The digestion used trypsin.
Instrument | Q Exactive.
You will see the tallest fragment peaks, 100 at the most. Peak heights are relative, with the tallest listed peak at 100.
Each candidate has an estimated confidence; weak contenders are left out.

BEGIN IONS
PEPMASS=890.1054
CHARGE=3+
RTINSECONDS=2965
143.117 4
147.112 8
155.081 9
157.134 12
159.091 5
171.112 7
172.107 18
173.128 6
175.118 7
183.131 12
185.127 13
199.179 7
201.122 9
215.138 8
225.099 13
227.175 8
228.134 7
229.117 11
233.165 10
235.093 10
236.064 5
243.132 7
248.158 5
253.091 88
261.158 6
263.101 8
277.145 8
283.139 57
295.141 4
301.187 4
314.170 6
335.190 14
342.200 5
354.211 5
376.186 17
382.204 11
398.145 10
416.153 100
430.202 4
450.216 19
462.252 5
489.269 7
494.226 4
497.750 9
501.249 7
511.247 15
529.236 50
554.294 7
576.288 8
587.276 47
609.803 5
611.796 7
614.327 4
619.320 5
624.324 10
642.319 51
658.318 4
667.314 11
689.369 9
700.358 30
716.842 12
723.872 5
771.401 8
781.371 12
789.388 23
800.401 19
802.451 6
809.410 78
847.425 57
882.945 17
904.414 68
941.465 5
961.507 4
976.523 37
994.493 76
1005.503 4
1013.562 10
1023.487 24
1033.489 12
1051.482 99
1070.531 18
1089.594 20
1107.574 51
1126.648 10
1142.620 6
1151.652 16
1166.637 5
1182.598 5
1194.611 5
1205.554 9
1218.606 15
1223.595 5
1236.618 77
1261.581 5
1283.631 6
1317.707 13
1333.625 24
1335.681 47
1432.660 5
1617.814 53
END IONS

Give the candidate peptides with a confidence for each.
DHYILFDFPGQVELFFIHDSTK (confidence 99%)

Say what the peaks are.
- 416.15: b3
- 1051.48: b8
- 253.09: b2
- 809.41: y14²⁺
- 1236.62: y10
- 994.49: y8
- 904.41: b7
- 283.14: int(PGQ)
- 847.43: y7
- 1617.81: y14
- 1107.57: y9
- 642.32: b5
- 529.24: b4
- 1335.68: y11
- 587.28: y5
- 700.36: y6
- 1023.49: a8
- 789.39: b6
- 800.40: y14-H2O²⁺
- 450.22: y4
- 1070.53: y18²⁺
- 376.19: int(LFD)
- 882.95: y15²⁺
- 511.25: int(PGQVE)
- 1218.61: y10-H2O
- 335.19: y3
- 225.10: a2
- 716.84: b12²⁺
- 781.37: b13²⁺
- 229.12: int(VE)
- 667.31: b11²⁺
- 382.20: int(PGQV)
- 233.17: int(LF-CO)
- 398.15: b3-H2O
- 201.12: int(VE-CO)
- 155.08: int(PG)
- 1205.55: b10
- 497.75: y8²⁺
- 227.18: int(IL)
- 215.14: int(EL-CO)
- 263.10: int(FD)
- 147.11: y1
- 199.18: int(IL-CO)
- 554.29: y9²⁺
- 489.27: int(ILFD)
- 243.13: int(EL)
- 228.13: int(QV)
- 261.16: int(LF)
- 342.20: int(VEL)
- 248.16: y2
- 159.09: y3-H2O²⁺
- 609.80: y10-H2O²⁺
- 295.14: int(FF)
- 614.33: a5

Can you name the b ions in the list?
b2, b3, b4, b5, b6, b7, b8, b10, b11, b12 and b13.

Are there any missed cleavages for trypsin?
No.